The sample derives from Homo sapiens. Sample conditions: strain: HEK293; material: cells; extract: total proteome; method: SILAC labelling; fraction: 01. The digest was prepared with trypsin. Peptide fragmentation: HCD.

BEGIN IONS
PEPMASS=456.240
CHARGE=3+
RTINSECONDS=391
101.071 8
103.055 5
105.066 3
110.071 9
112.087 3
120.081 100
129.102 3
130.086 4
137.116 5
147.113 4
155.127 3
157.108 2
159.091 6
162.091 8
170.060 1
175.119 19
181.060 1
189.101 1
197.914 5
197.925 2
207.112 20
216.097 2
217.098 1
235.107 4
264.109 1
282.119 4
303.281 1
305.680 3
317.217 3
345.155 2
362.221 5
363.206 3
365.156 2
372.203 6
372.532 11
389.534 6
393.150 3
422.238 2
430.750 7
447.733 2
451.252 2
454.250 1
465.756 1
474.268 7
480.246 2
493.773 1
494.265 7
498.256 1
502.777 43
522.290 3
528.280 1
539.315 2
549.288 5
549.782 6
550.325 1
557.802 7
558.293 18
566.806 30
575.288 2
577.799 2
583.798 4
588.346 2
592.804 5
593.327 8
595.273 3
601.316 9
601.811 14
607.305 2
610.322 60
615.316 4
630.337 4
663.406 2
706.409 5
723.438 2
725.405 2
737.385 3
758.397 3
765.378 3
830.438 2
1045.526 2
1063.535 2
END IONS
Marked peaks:
y1	175.119
y4	539.315
y5^2	305.680
y6	723.438
y6^2	362.221
y7^2	430.750
y8^2	474.268
y9^2	502.777
y10^2	566.806
y11^2	610.322
b2	235.107
y1-18	157.108
y3-17	451.252
y4-17	522.290
y5-17	593.327
y6-17	706.409
y7-17^2	422.238
y8-17^2	465.756
y9-18^2	493.773
y9-17^2	494.265
y10-18^2	557.802
y10-17^2	558.293
y11-18^2	601.316
y11-17^2	601.811
b2-18	217.098
b3-18	345.155
a2	207.112
int(SQ)	216.097
int(GSH-18)	264.109
int(GSH)	282.119
imm(Q)	101.071
imm(H)	110.071
imm(R-17)	112.087
imm(F)	120.081
Suggested sequence: FSQGSHLAAHRR
Posterior probability: 99%
Modified residues: none
Elemental formula: C58H91N23O16
Bonds covered: 9 of 11
Stretches of unproven order: A9-R11